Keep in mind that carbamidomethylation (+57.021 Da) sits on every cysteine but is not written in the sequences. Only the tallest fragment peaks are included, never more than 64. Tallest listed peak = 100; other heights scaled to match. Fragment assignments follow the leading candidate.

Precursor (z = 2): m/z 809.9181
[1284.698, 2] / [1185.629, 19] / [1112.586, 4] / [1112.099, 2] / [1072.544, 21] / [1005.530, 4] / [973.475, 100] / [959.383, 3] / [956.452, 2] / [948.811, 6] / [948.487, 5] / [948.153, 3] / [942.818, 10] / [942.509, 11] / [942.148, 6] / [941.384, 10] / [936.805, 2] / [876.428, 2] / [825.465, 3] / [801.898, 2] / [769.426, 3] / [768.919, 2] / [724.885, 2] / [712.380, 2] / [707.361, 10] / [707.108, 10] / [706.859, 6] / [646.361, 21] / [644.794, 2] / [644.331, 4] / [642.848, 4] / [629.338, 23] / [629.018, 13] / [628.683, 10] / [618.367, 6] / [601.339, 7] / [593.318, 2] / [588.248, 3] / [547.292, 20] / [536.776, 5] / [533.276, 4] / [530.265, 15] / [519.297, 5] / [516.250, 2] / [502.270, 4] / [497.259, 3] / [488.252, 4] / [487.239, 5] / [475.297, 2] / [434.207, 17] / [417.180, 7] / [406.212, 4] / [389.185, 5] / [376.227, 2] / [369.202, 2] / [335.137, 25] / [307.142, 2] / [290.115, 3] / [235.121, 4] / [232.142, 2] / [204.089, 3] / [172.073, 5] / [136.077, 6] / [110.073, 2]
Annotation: 232.14 [y_2] | 369.20 [y_3] | 497.26 [y_4] | 644.33 [y_5] | 876.43 [y_7] | 973.48 [y_8] | 487.24 [y_8 2+] | 1072.54 [y_9] | 536.78 [y_9 2+] | 1185.63 [y_10] | 593.32 [y_10 2+] | 1284.70 [y_11] | 642.85 [y_11 2+] | 172.07 [b_2] | 335.14 [b_3] | 434.21 [b_4] | 547.29 [b_5] | 646.36 [b_6] | 956.45 [y_8-NH3] | 417.18 [b_4-NH3] | 530.27 [b_5-NH3] | 629.34 [b_6-NH3] | 307.14 [a_3] | 406.21 [a_4] | 519.30 [a_5] | 618.37 [a_6] | 376.23 [int YVL] | 475.30 [int YVLV] | 110.07 [imm. H] | 136.08 [imm. Y]
Sequence: GNYVLVPTMFQHGR
Confidence: firm, 98%
Also possible: none
Formula: C73H111N21O19S
Calculated monoisotopic mass: 1617.8086 Da
Intensity explained: 67%
Bonds covered: 10 of 13
Protein: Calpain-6 (CAPN6, Q9Y6Q1)
Protein positions: 465-478
Organism: Homo sapiens
Observed mass: 1617.822 Da
Order not shown by the fragments: G1-N2, T8-M9, G13-R14

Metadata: Species sampled: Homo sapiens. For digestion, trypsin was used. Fragmentation technique: HCD.